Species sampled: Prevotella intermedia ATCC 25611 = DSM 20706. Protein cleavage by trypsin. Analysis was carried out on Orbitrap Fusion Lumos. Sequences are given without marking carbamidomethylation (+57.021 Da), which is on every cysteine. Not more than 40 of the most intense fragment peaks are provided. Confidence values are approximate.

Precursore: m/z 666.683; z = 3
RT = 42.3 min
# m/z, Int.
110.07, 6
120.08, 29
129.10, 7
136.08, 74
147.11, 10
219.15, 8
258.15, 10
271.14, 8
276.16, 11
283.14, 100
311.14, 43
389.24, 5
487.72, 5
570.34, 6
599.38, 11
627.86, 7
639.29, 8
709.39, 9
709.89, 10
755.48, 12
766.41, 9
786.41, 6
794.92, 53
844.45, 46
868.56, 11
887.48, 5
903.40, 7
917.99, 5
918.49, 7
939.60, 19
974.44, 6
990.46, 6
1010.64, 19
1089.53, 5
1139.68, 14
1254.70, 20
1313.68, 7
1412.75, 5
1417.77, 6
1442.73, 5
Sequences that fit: {"YFVGNYDEAALRPLIEK": "99%"}
Calculated monoisotopic mass: 1997.0258 Da
Bond coverage: 15 of 16
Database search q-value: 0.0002
Precursor neutral mass: 1997.027 Da
Residues whose order the peaks leave open: P13-L14
Peak annotations:
147.11  y1+
276.16  y2+
389.24  y3+
599.38  y5+
755.48  y6+
868.56  y7+
939.60  y8+
1010.64  y9+
1139.68  y10+
570.34  y10++
1254.70  y11+
627.86  y11++
1417.77  y12+
709.39  y12++
766.41  y13++
794.92  y14++
844.45  y15++
917.99  y16++
311.14  b2+
129.10  y1-H2O+
258.15  y2-H2O+
786.41  y14-NH3++
283.14  a2+
271.14  internal VGN
120.08  immonium F
136.08  immonium Y
709.89  y12++ isotope
918.49  y16++ isotope